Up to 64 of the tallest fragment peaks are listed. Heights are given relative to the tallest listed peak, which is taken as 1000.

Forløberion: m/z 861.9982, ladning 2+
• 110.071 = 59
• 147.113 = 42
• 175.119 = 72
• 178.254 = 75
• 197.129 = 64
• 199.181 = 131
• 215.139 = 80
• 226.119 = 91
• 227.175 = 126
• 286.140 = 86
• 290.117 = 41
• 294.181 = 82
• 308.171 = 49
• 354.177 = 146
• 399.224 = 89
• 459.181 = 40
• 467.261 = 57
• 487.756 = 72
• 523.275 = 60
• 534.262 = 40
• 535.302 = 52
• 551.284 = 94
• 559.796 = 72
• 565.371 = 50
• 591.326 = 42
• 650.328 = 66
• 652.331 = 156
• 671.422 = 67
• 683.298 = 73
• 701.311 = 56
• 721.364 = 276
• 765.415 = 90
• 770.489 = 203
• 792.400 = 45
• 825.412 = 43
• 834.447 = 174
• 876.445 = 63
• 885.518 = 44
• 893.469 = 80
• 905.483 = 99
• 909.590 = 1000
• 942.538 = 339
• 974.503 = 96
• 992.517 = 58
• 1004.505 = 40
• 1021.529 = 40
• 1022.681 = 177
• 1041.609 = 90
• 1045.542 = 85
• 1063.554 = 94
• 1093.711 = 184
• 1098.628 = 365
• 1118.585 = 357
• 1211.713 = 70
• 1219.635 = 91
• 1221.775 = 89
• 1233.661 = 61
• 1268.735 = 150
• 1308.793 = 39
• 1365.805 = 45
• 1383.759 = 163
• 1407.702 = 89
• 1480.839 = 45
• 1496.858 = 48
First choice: EIDGSQAIPAVILAIGR, 0.90
Precursor mass error: +8.3 ppm
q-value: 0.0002
Precursor neutral mass: 1721.982 Da
Residues whose order the peaks leave open: E1-I2, P9-G16
Peak labels: 175.12 y1, 909.59 y9, 1022.68 y10, 1093.71 y11, 1221.78 y12, 1308.79 y13, 1365.81 y14, 1480.84 y15, 701.31 b7, 683.30 b7-18, 1063.55 b11-18, 215.14 a2, 286.14 internal IDG, 565.37 internal PAVILA
Apparently also in the isolation window: GLHNLDAIASALGMTPQQLTQEFK, charge 3, m/z 861.78; its peaks: 147.11 y1, 294.18 y2, 308.17 b3, 535.30 b5, 551.28 y4, 650.33 b6, 652.33 y5, 721.36 b7, 765.42 y6, 834.45 b8, 893.47 y7, 905.48 b9, 992.52 b10, 1021.53 y8, 1118.59 y9, 1219.64 y10, 1233.66 b13, 1407.70 y12

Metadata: organism=Moorella thermoacetica ATCC 39073. Experimental condition: strain: ATCC 39073. Digestion protease: trypsin. The instrument was Orbitrap Fusion Lumos, and the fragmentation method was HCD.